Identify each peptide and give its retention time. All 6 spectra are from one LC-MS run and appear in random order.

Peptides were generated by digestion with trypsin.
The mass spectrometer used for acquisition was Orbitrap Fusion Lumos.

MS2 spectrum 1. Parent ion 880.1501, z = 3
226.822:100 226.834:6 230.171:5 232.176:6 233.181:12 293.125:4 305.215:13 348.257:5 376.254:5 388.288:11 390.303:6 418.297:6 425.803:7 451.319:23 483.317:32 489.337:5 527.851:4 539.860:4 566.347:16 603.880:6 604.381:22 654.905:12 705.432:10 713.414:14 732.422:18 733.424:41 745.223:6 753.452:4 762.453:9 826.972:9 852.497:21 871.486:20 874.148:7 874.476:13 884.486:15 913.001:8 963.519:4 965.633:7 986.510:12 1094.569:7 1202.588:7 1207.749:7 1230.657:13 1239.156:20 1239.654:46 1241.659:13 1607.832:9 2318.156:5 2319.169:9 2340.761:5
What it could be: {"[TMTpro]-LK[TMTpro]DLETQSQ[Deamidated]DGTFDK[TMTpro]": "98%"}
Peak annotations:
intact tag: 305.22
a1+: 390.30
b1+: 418.30
b2++: 425.80
y1+: 451.32
b3++: 483.32
b4++: 539.86
y2+: 566.35
b5++: 604.38
b6++: 654.91
y3+: 713.41
b8-H2O++: 753.45
b8++: 762.45
b9++: 826.97
y5+: 871.49
parent-H2O+++: 874.15
parent-NH3+++: 874.48
b10++: 884.49
b11++: 913.00
b12++: 963.52
b3+: 965.63
y6+: 986.51
b14++: 1094.57
y8+: 1202.59
b5+: 1207.75
tR = 66.1 min

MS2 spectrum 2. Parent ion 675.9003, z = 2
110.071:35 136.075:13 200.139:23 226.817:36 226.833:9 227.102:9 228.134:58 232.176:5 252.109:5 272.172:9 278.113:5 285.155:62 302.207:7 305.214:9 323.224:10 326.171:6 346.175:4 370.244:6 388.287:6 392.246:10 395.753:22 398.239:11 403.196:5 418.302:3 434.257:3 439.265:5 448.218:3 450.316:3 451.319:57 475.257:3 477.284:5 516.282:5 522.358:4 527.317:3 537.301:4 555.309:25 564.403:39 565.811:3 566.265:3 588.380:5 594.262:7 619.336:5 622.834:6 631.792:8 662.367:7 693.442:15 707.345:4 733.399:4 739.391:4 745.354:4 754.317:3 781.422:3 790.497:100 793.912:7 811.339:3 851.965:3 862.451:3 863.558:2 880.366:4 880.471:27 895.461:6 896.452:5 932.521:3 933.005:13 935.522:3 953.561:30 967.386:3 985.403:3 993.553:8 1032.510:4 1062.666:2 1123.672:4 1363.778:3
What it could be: {"NIGIYPEIK[TMTpro]": "99%"}
Peak annotations:
Y immonium: 136.08
a2+: 200.14
PE internal: 227.10
b2+: 228.13
b3+: 285.16
intact tag: 305.21
a4+: 370.24
y4++: 395.75
b4+: 398.24
y1+: 451.32
y5++: 477.28
y2+: 564.40
y3+: 693.44
y4+: 790.50
y5+: 953.56
y7+: 1123.67
tR = 66.6 min

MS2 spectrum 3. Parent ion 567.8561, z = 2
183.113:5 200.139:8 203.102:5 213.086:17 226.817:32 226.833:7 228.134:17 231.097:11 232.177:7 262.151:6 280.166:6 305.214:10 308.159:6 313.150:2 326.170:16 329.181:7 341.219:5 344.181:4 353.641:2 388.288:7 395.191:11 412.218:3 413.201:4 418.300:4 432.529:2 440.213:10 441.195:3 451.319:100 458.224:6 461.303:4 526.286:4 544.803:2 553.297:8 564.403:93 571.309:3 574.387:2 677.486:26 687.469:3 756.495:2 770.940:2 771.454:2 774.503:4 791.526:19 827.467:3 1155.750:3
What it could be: {"ETLNLLK[TMTpro]": "99%"}
Peak annotations:
LN-CO internal: 200.14
a2+: 203.10
b2-H2O+: 213.09
LN internal: 228.13
b2+: 231.10
intact tag: 305.21
b3-H2O+: 326.17
TLN internal: 329.18
LNL internal: 341.22
b3+: 344.18
b4-H2O+: 440.21
b4-NH3+: 441.20
y1+: 451.32
b4+: 458.22
b5-H2O+: 553.30
y2+: 564.40
b5+: 571.31
y3+: 677.49
y4-NH3+: 774.50
y4+: 791.53
tR = 63.6 min

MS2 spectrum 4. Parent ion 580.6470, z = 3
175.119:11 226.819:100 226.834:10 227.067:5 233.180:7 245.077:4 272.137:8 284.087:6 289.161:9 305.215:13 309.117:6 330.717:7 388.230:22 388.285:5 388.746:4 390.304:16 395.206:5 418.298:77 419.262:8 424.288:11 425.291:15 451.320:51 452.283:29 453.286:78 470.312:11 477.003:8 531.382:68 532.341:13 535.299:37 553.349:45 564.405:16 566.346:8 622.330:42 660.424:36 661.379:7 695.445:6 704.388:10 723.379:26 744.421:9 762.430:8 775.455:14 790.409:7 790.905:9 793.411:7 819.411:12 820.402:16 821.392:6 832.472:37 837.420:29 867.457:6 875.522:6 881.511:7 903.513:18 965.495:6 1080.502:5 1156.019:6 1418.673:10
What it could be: {"[TMTpro]-LLEN[Deamidated]GANTSFVNR": "99%"}
Peak annotations:
y1+: 175.12
EN[Deamidated]-H2O internal: 227.07
EN[Deamidated] internal: 245.08
y2-NH3+: 272.14
y2+: 289.16
intact tag: 305.22
y3+: 388.23
a1+: 390.30
b1+: 418.30
b2+: 531.38
y4+: 535.30
y5+: 622.33
b3+: 660.42
y6+: 723.38
b4+: 775.46
y7-H2O+: 819.41
y7-NH3+: 820.40
b5+: 832.47
y7+: 837.42
b6+: 903.51
y10+: 1080.50
tR = 66.2 min

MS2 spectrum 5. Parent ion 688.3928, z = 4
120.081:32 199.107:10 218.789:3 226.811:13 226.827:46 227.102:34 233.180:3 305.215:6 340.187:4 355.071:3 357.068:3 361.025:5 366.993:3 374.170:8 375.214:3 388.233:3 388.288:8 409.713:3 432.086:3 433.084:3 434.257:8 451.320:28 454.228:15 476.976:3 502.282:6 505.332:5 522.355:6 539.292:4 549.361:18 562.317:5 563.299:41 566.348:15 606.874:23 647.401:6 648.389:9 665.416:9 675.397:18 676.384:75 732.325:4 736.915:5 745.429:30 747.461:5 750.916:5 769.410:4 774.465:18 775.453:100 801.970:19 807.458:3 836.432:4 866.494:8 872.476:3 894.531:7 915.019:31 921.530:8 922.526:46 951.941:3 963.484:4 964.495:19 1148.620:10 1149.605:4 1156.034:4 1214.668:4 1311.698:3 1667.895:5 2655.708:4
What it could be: {"[TMTpro]-EQ[Deamidated]IVFPEINYDK[TMTpro]VDK[TMTpro]": "98%"}
Peak annotations:
F immonium: 120.08
PE-CO internal: 199.11
PE internal: 227.10
intact tag: 305.22
PEI internal: 340.19
FPE internal: 374.17
b1+: 434.26
y1+: 451.32
PEIN internal: 454.23
y4++: 549.36
b2+: 563.30
y2+: 566.35
y5++: 606.87
y3-H2O+: 647.40
a3+: 648.39
y3+: 665.42
b3+: 676.38
PEINYD internal: 732.33
y7-NH3++: 736.92
y7++: 745.43
a4+: 747.46
b4+: 775.45
y8++: 801.97
y9++: 866.49
a5+: 894.53
y10++: 915.02
b5+: 922.53
b7+: 1148.62
tR = 80.4 min

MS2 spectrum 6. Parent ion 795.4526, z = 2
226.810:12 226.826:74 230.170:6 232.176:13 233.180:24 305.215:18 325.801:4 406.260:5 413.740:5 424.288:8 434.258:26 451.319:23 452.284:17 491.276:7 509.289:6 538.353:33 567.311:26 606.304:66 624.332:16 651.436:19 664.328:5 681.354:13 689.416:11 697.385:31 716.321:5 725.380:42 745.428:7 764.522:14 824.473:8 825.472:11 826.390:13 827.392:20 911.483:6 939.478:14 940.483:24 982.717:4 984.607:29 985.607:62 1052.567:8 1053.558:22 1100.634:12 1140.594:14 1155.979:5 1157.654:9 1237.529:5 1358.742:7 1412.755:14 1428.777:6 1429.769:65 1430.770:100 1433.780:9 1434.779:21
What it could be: {"[TMTpro]-EGN[Deamidated]GYLLSK[TMTpro]": "99%"}
Peak annotations:
intact tag: 305.22
a1+: 406.26
b1+: 434.26
y1+: 451.32
b2+: 491.28
y2+: 538.35
b3+: 606.30
y3+: 651.44
y4+: 764.52
b5+: 826.39
a6+: 911.48
b6+: 939.48
y6+: 984.61
b7+: 1052.57
tR = 61.7 min